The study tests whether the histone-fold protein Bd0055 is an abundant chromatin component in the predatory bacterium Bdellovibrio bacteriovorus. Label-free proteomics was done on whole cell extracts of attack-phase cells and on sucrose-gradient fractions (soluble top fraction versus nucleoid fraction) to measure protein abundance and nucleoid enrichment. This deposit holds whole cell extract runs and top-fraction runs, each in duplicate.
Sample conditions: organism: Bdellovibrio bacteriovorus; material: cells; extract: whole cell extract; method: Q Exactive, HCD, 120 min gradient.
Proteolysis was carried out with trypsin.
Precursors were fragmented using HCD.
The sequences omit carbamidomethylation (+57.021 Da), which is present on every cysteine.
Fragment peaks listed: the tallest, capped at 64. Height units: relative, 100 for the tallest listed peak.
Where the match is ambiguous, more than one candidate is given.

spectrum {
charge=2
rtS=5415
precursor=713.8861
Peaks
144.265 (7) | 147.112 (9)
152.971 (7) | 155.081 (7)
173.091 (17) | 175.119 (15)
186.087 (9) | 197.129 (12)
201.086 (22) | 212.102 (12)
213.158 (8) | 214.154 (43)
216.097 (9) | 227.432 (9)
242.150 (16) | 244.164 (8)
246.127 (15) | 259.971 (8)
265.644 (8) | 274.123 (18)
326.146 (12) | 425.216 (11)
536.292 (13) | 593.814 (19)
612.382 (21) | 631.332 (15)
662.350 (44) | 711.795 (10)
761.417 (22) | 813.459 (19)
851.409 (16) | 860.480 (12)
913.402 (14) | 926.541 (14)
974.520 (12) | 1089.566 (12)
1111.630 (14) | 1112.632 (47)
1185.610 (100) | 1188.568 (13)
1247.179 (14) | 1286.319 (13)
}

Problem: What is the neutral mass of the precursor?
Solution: 1425.758 Da, found by subtracting 1.00728 from the m/z and multiplying the difference by 2.

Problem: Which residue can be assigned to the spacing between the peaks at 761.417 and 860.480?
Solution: Observed 99.063, residue mass 99.068, matched to valine (V).

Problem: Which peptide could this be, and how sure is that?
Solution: QIPNNVVSLESAR, probability 99%

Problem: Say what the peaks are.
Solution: 175.119: y1, 662.350: y6, 761.417: y7, 860.480: y8, 974.520: y9, 1185.610: y11, 242.150: b2, 214.154: a2, 326.146: int PNN, 425.216: int PNNV

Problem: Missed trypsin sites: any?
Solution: Count: 0.